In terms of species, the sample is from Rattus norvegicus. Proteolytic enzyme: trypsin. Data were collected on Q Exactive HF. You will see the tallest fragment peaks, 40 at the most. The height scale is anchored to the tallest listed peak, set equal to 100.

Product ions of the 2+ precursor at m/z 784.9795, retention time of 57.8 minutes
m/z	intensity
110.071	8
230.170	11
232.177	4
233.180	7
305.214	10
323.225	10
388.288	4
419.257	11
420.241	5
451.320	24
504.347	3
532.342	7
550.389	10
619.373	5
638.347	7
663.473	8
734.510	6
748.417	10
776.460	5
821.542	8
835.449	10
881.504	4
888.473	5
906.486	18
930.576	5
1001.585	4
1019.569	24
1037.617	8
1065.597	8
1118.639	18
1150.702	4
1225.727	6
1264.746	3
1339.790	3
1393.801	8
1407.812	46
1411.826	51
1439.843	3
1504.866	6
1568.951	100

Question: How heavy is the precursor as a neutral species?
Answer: Evaluating 2 × (m/z − 1.00728) gives 1567.944 Da.

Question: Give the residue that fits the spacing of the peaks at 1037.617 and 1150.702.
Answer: Between the peaks lies a gap of 113.085, matching leucine or isoleucine (L/I), for which the residue mass is 113.084.

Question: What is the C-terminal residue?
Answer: Lysine (K).

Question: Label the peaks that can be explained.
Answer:
y1+ +K[TMTpro] 451.320
y2+ +V 550.389
y3+ +L 663.473
y4+ +A 734.510
y5+ +S 821.542
y7+ +SE 1037.617
y8+ +L 1150.702
b1+ +[TMTpro]-N 419.257
b2+ +L 532.342
b3+ +S 619.373
b4+ +E 748.417
b5+ +S 835.449
b6+ +A 906.486
b7+ +L 1019.569
b8+ +V 1118.639
b6-H2O+ 888.473
a2+ 504.347
p-NH3++ 776.460
p+ 1568.951
cleaved tag 305.214

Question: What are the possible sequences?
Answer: [TMTpro]-NLSESALVK[TMTpro]
How sure: secure, 99%
Lower-ranked matches: none found

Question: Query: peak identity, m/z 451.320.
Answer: m/z 451.320 is identified as y1+, representing the last residue (K), charge 1+.